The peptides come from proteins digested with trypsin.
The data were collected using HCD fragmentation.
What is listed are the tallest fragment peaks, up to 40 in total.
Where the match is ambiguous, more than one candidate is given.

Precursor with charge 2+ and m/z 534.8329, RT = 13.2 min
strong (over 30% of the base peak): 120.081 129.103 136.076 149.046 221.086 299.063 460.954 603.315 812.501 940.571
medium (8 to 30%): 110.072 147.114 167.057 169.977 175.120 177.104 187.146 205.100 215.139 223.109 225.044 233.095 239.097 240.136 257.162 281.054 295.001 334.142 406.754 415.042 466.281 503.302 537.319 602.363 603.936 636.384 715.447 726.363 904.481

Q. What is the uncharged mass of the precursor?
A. (m/z − 1.00728) × 2 = 1067.651 Da.

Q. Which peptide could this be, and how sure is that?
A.
  KGAPLVTQVR, 0.99

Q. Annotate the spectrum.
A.
mz,ion
175.120,y1
240.136,b3-NH3
257.162,b3
406.754,y7++
503.302,y4
602.363,y5
715.447,y6
812.501,y7
940.571,y9

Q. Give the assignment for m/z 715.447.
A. mz=715.447; ion=y6; description=the last 6 residues (LVTQVR), charge 1+

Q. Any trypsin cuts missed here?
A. Number missed: 1, directly after K1.